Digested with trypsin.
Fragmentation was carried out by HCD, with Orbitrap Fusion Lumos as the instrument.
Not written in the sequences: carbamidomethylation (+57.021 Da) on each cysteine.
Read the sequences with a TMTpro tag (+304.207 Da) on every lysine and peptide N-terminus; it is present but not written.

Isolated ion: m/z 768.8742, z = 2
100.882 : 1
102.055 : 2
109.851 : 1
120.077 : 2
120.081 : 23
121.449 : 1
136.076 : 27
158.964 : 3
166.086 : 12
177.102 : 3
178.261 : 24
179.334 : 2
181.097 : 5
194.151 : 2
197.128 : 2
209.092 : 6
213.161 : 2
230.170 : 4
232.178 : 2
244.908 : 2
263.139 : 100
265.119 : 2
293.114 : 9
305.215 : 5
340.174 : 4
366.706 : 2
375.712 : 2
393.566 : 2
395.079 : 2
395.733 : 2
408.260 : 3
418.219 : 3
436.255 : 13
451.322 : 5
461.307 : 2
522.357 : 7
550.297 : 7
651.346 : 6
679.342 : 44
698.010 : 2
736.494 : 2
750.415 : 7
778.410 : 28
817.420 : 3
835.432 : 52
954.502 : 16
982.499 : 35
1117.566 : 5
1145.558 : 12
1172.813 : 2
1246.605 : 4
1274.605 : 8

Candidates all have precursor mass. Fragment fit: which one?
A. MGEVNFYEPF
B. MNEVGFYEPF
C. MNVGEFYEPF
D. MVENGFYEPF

B, peptide MNEVGFYEPF. Tally of matched b and y ions: 7 for A, 10 for B, 8 for C and 8 for D.

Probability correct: 0.99
Fragment matches: 102.055 [imm(E)]; 120.081 [imm(F)]; 136.076 [imm(Y)]; 166.086 [y1]; 263.139 [y2]; 265.119 [internal-YE-28]; 293.114 [internal-YE]; 305.215 [cleaved tag]; 408.260 [a1]; 436.255 [b1]; 550.297 [b2]; 651.346 [a3]; 679.342 [b3]; 750.415 [a4]; 778.410 [b4]; 817.420 [b5-18]; 835.432 [b5]; 954.502 [a6]; 982.499 [b6]; 1117.566 [a7]; 1145.558 [b7]; 1246.605 [a8]; 1274.605 [b8]